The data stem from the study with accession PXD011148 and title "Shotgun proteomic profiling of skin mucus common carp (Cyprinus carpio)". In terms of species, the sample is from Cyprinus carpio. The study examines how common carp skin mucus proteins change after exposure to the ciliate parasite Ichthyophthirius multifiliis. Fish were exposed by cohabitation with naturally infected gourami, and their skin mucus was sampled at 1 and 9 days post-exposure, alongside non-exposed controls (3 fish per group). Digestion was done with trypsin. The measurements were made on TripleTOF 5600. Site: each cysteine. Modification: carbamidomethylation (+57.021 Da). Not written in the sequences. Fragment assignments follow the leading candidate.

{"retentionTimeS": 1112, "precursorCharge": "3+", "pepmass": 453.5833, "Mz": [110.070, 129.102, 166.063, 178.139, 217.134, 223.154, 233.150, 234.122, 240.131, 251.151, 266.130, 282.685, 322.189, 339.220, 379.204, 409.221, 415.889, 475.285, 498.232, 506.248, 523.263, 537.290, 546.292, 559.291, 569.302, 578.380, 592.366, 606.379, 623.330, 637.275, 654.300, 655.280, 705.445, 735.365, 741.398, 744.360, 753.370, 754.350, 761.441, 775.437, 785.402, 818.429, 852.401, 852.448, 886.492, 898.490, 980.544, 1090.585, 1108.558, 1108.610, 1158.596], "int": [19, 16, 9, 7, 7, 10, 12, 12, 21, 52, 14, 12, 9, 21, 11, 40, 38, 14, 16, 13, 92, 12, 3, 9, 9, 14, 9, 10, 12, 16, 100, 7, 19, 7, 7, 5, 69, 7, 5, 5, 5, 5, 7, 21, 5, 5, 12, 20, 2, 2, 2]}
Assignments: 322.189 y2, 409.221 y3, 523.263 y4, 654.300 y5, 753.370 y6, 852.448 y7, 980.544 y8, 1108.610 y9, 623.330 y10++, 415.889 y10+++, 251.151 b2, 379.204 b3, 606.379 b5, 705.445 b6, 637.275 y5-NH3, 735.365 y6-H2O, 1090.585 y9-H2O, 546.292 y9-NH3++, 223.154 a2, 578.380 a5, 110.070 H immonium
Leading candidate: LHQKVVMNSFR
Probability correct: 99%
Mods: none; Theoretical neutral mass: 1357.7289 Da; Share of listed intensity explained: 67%; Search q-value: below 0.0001; Precursor neutral mass: 1357.728 Da; Stretches of unproven order: F10-R11